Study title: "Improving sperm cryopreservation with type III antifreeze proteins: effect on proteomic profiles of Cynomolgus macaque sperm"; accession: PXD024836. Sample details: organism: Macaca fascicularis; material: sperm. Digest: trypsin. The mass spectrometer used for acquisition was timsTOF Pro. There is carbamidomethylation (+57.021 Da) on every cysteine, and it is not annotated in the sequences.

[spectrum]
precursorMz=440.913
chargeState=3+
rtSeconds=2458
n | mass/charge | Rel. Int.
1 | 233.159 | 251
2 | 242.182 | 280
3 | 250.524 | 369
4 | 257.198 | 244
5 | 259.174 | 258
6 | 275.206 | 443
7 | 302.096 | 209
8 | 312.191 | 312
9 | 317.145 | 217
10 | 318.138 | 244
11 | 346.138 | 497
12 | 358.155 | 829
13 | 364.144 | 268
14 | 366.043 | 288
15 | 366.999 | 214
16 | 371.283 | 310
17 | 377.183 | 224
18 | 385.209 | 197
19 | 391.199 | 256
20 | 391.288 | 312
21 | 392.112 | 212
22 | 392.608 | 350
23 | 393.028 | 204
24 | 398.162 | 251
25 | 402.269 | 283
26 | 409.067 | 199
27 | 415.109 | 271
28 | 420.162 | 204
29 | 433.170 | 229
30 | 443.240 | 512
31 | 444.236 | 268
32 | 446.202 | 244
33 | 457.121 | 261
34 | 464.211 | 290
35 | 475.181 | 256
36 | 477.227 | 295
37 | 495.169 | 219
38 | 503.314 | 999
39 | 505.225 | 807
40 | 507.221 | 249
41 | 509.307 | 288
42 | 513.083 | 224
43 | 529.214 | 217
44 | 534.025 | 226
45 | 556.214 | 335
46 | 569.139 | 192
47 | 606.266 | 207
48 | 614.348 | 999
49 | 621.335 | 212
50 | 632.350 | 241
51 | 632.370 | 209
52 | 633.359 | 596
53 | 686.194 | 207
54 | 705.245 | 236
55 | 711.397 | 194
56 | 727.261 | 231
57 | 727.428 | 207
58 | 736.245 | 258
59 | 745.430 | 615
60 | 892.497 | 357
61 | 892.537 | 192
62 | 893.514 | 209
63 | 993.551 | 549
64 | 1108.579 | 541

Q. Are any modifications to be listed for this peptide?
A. No modifications to list.

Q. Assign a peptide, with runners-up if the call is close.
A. LVDTFLEDIKK
Estimated probability: 99%

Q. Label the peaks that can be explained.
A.
275.206  y2
358.155  int. LED
477.227  int. DTFL
503.314  y4
505.225  int. FLED
614.348  y5-H2O
632.350  y5
727.428  y6-H2O
745.430  y6
892.497  y7
993.551  y8
1108.579  y9

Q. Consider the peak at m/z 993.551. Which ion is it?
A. The m/z 993.551 peak is y8, meaning the last 8 residues (TFLEDIKK), charge 1+.

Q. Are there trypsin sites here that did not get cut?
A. n = 1; after K10.

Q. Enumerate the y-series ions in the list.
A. y2, y4, y5, y6, y7, y8 and y9.

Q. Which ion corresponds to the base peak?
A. m/z 503.314: y4, the last 4 residues (DIKK), charge 1+.